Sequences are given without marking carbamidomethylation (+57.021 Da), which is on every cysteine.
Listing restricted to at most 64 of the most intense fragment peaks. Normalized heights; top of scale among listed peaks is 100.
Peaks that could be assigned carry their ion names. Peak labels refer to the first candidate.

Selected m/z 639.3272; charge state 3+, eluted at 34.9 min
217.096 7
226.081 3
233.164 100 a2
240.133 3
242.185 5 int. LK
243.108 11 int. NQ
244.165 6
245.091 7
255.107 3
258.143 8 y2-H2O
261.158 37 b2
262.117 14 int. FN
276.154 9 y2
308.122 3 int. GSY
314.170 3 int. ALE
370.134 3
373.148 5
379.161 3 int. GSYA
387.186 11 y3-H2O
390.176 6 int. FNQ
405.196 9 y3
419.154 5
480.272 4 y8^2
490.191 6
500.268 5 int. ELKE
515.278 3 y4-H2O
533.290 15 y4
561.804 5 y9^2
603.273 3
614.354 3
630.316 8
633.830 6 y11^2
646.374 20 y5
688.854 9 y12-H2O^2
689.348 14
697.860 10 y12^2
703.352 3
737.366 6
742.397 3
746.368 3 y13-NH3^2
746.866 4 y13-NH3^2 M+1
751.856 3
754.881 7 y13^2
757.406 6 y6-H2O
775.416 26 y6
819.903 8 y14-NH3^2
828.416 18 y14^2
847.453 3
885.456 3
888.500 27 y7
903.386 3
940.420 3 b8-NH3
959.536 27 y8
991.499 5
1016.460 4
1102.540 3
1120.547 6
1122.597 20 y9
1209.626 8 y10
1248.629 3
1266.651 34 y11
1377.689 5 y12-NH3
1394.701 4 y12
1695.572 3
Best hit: FLFNQGSYALELKEEK - 0.99
Mods: none
Molecular formula: C89H134N20O27
Monoisotopic mass: 1914.9727 Da
Intensity explained: 80%
Bond coverage: 13 of 15
Source protein: Transcriptional regulator, AraC family (Fjoh_0941, A5FLE2)
Residues: 50-65
Taxon: Flavobacterium johnsoniae
Precursor neutral mass: 1914.960 Da
Order taken from the database: F1-L2, E15-K16

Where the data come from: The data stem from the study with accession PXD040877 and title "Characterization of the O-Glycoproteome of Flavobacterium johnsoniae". Biological source: Flavobacterium johnsoniae UW101. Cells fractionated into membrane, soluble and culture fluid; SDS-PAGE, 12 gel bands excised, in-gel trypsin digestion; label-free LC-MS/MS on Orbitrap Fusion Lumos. Recorded for this sample: strain: UW101; material: soluble fraction; extract: SDS-PAGE gel bands, trypsin digest. Digestion enzyme: trypsin. Instrument for these spectra: Orbitrap Fusion Lumos.